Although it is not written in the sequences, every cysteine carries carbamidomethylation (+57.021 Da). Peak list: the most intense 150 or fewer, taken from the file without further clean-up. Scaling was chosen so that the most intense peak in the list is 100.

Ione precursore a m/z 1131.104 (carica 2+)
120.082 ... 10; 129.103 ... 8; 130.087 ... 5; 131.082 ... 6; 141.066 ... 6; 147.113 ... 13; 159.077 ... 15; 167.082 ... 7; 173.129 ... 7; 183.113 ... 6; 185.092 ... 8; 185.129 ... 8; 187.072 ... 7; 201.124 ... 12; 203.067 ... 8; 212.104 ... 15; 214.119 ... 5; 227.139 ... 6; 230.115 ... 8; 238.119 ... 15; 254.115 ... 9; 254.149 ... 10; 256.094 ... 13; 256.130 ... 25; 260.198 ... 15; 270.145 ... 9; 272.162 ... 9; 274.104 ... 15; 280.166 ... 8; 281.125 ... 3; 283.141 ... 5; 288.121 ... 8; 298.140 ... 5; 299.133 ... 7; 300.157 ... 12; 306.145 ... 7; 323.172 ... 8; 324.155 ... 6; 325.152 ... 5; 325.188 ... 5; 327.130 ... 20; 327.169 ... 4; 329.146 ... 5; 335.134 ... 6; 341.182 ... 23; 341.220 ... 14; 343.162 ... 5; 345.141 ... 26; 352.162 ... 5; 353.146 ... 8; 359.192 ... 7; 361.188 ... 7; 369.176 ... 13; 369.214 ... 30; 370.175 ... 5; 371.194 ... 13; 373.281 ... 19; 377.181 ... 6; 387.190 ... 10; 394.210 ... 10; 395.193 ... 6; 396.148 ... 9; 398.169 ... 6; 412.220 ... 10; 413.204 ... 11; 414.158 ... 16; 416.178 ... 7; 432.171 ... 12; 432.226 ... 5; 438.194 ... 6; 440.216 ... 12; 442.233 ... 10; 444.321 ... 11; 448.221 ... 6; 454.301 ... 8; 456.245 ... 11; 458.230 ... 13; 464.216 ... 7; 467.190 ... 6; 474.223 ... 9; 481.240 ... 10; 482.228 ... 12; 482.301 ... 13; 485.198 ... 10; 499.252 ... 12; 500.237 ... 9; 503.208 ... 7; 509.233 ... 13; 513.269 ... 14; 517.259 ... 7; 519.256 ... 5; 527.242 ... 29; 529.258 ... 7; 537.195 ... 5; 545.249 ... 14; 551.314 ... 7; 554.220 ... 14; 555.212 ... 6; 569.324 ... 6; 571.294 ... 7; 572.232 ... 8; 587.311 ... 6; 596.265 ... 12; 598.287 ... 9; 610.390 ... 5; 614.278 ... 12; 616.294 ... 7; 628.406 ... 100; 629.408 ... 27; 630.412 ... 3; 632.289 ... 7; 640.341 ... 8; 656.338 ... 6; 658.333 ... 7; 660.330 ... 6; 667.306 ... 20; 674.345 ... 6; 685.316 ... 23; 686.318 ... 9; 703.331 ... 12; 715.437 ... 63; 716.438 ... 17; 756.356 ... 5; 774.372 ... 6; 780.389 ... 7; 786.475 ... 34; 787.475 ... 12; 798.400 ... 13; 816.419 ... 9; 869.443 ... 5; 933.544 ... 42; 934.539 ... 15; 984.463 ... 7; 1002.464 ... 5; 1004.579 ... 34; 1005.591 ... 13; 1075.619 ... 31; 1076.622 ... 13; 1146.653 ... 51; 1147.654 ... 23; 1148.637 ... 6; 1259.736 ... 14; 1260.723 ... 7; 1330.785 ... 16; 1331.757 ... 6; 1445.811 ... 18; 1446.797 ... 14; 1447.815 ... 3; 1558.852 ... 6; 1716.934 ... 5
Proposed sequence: GTADSLSAIDAIAAAFASPSALLK
Posterior probability: 99%
Mods: none
Elemental formula: C100H165N25O34
Calculated mass: 2260.1951 Da
Matched intensity: 65%
Bond coverage: 21 of 23
From protein: Deoxyhypusine hydroxylase (lia1, Q7S891)
Location: 38-61
Order not shown by the fragments: G1-T2, P19-S20
Matched peaks: y1 (147.113), y2 (260.198), y3 (373.281), y4 (444.321), y6 (628.406), y7 (715.437), y8 (786.475), y9 (933.544), y10 (1004.579), y11 (1075.619), y12 (1146.653), y13 (1259.736), y14 (1330.785), y15 (1445.811), y18 (1716.934), b2 (159.077), b3 (230.115), b4 (345.141), b5 (432.171), b6 (545.249), b7 (632.289), b8 (703.331), b9 (816.419), b11 (1002.464), y1-H2O (129.103), y1-NH3 (130.087), y6-H2O (610.390), b2-H2O (141.066), b3-H2O (212.104), b4-H2O (327.130), b5-H2O (414.158), b6-H2O (527.242), b7-H2O (614.278), b8-H2O (685.316), b9-H2O (798.400), b11-H2O (984.463), a2 (131.082), internal SP-H2O (167.082), internal SL-CO (173.129), internal SL-H2O (183.113), internal SP (185.092), internal AI (185.129), internal AD (187.072), internal SL (201.124), internal DS (203.067), internal AAA (214.119), internal ASP-H2O (238.119), internal LSA-H2O (254.149), internal ADS-H2O (256.094), internal ASP (256.130), internal LSA (272.162), internal ADS (274.104), internal TAD (288.121), internal AID (300.157), internal FAS (306.145), internal ASPS (343.162), internal SLSA (359.192), internal AAAF (361.188), internal PSAL (369.214), internal AIDA (371.194), internal AFAS (377.181), internal ADSL (387.190), internal PSALL (482.301), imm(F) (120.082), y6 13C (629.408), y6 13C2 (630.412), b8-H2O 13C (686.318), y7 13C (716.438), y8 13C (787.475), y9 13C (934.539), y10 13C (1005.591), y11 13C (1076.622), y12 13C (1147.654)

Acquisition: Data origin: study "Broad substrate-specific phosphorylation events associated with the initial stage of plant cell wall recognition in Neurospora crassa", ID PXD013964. The sample was obtained from Neurospora crassa. Recorded for this sample: strain: FGSC 2489; genotype: wild type; medium: Vogel's salts, pre-grown on 2% sucrose; treatment: D-xylose; dose: 2 mM; time: 2 minute. The peptides come from proteins digested with trypsin. The instrument in this experiment was Q Exactive.